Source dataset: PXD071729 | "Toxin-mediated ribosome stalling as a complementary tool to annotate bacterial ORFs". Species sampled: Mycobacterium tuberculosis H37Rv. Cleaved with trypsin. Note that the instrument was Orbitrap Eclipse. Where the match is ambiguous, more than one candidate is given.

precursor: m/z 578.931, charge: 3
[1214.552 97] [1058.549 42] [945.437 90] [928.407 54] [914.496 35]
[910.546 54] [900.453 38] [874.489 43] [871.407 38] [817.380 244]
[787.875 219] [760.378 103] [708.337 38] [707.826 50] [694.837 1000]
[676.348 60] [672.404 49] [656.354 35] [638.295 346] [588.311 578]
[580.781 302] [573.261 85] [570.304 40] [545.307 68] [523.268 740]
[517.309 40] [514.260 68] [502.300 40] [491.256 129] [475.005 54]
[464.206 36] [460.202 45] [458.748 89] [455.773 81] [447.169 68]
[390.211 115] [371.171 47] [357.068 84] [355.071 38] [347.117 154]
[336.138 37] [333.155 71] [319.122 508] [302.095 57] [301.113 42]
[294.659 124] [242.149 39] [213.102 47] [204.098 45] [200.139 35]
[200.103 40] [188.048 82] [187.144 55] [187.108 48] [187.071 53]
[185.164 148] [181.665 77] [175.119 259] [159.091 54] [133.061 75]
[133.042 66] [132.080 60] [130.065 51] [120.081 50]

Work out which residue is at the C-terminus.
R (arginine).

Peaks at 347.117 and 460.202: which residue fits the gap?
That is a gap of 113.085, so it matches leucine or isoleucine (L/I) (residue mass 113.084).

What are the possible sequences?
* C(+57.02)WLDDEREEVLDR, probability 0.99

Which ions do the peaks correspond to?
175.119 is y1; 502.300 is y4; 760.378 is y6; 458.748 is y7^2; 523.268 is y8^2; 580.781 is y9^2; 638.295 is y10^2; 694.837 is y11^2; 787.875 is y12^2; 347.117 is b2; 460.202 is b3; 514.260 is y8-H2O^2; 133.042 is a1; 319.122 is a2; 159.091 is Imm-W
Looks chimeric with: VIQGFMIQGGDPTGTGR (3+, m/z 578.63): 390.211 is y4; 491.256 is y5; 545.307 is b5; 588.311 is y6; 676.348 is b6; 817.380 is y9; 945.437 is y10